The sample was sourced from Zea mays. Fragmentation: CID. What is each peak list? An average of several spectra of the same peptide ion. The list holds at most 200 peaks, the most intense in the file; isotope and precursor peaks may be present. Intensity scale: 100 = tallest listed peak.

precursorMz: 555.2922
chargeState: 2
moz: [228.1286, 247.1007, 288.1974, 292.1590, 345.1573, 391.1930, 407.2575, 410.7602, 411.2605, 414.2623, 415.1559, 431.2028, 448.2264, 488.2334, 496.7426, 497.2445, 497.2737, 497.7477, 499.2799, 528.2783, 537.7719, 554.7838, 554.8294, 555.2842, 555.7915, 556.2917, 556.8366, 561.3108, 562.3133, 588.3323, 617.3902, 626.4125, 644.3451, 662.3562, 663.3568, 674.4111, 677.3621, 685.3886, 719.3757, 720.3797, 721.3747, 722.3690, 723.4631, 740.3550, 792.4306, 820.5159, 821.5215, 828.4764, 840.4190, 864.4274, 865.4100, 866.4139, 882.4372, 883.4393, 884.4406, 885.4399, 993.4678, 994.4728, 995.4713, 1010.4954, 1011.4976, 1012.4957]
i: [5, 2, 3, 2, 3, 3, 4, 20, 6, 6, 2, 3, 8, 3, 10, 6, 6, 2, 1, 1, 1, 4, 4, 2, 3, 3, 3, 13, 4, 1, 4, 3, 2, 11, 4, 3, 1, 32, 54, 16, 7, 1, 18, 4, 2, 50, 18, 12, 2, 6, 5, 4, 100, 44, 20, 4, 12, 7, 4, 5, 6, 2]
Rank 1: VQYGTLC[+57.0215]IR [99%]
Modified residues: carbamidomethylation on C7 | Matched intensity: 59% | Backbone bonds with an ion: 5 of 8
Annotated peaks:
  228.1286 b2
  288.1974 y2
  391.1930 b3
  496.7426 y8-H2O²⁺
  497.2445 y8-H2O²⁺ iso1
  497.7477 y8-H2O²⁺ iso2
  555.2842 prec²⁺
  555.7915 prec²⁺ iso1
  556.2917 prec²⁺ iso2
  561.3108 y4
  562.3133 y4 iso1
  719.3757 y6
  720.3797 y6 iso1
  721.3747 y6 iso2
  722.3690 y6 iso3
  864.4274 y7-H2O
  865.4100 y7-NH3
  866.4139 y7-NH3 iso1
  882.4372 y7
  883.4393 y7 iso1
  884.4406 y7 iso2
  885.4399 y7 iso3
  993.4678 y8-NH3
  994.4728 y8-NH3 iso1
  995.4713 y8-NH3 iso2
  1010.4954 y8
  1011.4976 y8 iso1
  1012.4957 y8 iso2